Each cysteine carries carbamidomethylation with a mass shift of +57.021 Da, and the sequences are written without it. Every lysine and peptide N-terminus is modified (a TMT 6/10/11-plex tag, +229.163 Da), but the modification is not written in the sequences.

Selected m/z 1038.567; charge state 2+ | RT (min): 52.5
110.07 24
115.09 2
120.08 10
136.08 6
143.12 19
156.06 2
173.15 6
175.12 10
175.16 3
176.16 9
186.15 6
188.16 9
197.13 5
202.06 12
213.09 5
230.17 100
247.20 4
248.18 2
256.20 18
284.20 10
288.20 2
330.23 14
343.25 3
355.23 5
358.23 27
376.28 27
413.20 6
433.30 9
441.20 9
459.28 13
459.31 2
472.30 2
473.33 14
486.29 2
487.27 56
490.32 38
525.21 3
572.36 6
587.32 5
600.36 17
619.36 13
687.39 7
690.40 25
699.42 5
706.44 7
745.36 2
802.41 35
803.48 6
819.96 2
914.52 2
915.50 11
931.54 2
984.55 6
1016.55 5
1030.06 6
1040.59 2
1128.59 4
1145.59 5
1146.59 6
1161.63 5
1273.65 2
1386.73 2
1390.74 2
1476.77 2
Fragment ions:
376.28,y1
433.30,y2
490.32,y3
619.36,y4
690.40,y5
803.48,y6
931.54,y7
1161.63,y9
1476.77,y12
358.23,b1
487.27,b2
600.36,b3
687.39,b4
802.41,b5
915.50,b6
1016.55,b7
1145.59,b8
1273.65,b9
1386.73,b10
914.52,y7-NH3
330.23,a1
459.28,a2
572.36,a3
1030.06,p-NH3++
230.17,whole tag
1146.59,b8 isotope
Peptide call: QEISDLTEQIAEGGK
P(correct): 99%
Molecular formula: C83[13C]8H152N20[15N]2O32 | Calculated mass: 2075.1152 Da | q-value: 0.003 | Cleavage: one end was not made by the enzyme

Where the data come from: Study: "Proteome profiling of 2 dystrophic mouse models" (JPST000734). The sample material stems from Mus musculus. Conditions of this sample: strain: C57BL/6 background; material: tibialis anterior muscle; health: mixed: healthy and Duchenne muscular dystrophy models; multiplexed genotypes: wild type, mdx, mdx52 (3 mice each); fraction: IEF fraction 15. Proteolytic enzyme: trypsin. Instrument: Q Exactive; fragmentation: HCD.